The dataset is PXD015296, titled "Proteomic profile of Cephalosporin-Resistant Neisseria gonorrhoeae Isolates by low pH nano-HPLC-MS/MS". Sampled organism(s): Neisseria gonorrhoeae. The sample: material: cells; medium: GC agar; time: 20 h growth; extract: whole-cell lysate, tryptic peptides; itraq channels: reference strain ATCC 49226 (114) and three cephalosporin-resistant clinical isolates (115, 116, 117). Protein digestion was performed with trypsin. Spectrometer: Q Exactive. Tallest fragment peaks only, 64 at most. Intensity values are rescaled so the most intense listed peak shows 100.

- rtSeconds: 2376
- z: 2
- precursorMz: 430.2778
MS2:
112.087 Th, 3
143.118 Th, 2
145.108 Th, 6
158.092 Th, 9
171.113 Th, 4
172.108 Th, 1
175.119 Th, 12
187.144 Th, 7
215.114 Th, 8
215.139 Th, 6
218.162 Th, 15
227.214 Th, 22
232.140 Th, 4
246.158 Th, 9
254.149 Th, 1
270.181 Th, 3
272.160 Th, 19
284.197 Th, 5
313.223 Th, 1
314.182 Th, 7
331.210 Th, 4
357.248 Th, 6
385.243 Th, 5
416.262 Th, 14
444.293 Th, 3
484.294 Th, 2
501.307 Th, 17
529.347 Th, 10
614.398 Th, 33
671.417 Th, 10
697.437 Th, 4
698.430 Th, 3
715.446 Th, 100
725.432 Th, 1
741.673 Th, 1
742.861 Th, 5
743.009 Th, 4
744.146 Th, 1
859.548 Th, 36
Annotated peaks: y1 +R at 175.119 | y2 +G at 232.140 | y3 +V at 331.210 | y4 +L at 444.293 | y6 +LG at 614.398 | b1 +(+144.10)-T at 246.158 | b3 +LG at 416.262 | b4 +L at 529.347 | y1-NH3 at 158.092 | y2-NH3 at 215.114 | y3-NH3 at 314.182 | y5-NH3 at 484.294 | a1 at 218.162 | p at 859.548 | int GLV at 270.181 | int LGL at 284.197 | imm. R-NH3 at 112.087 | whole tag at 145.108
Best match: (+144.10)-TLGLVGR (almost certain)
Modified residues: an iTRAQ 4-plex tag on the N-terminus
Monoisotopic mass: 858.5409 Da
Explained intensity: 45%
Bonds covered: 5 of 6
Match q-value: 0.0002
Protein match: Large ribosomal subunit protein uL3 (rplC, Q5F5S7)
Taxon: Neisseria gonorrhoeae
Stretches of unproven order: L2-G3